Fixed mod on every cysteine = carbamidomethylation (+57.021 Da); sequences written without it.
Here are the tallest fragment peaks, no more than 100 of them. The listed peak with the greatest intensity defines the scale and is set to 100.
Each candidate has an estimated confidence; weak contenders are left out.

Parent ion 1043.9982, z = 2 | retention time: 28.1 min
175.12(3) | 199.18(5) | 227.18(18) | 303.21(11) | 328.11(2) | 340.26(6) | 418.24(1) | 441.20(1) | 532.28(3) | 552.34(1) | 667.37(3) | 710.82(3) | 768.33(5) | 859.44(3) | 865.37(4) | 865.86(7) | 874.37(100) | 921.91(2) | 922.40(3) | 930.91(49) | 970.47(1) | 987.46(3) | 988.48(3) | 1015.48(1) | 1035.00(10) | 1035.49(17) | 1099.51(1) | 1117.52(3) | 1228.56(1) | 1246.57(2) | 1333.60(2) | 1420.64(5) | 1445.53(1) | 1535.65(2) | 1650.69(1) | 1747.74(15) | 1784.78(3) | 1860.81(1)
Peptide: IILPDDSSEEENNVNDKR
Probability: 99%
Modified residues: none; Calculated mass: 2085.9815 Da; Matched intensity: 99%; Residues the ladder does not order: N12-V14
Marked peaks: 175.12 (y1) | 303.21 (y2) | 418.24 (y3) | 532.28 (y4) | 859.44 (y7) | 988.48 (y8) | 1117.52 (y9) | 1246.57 (y10) | 1333.60 (y11) | 1420.64 (y12) | 710.82 (y12²⁺) | 1535.65 (y13) | 768.33 (y13²⁺) | 1650.69 (y14) | 1747.74 (y15) | 874.37 (y15²⁺) | 1860.81 (y16) | 930.91 (y16²⁺) | 987.46 (y17²⁺) | 227.18 (b2) | 340.26 (b3) | 552.34 (b5) | 667.37 (b6) | 970.47 (b9) | 1099.51 (b10) | 1228.56 (b11) | 1784.78 (b16) | 865.37 (y15-H2O²⁺) | 865.86 (y15-NH3²⁺) | 921.91 (y16-H2O²⁺) | 922.40 (y16-NH3²⁺) | 199.18 (a2) | 1035.00 (p-H2O²⁺) | 1035.49 (p-NH3²⁺) | 328.11 (PDD internal) | 441.20 (LPDD internal)

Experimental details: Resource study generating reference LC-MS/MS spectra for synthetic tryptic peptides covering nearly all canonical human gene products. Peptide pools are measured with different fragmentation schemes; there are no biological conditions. Experimental condition: run type: standard. Fragmentation by HCD. Material: synthetic peptides.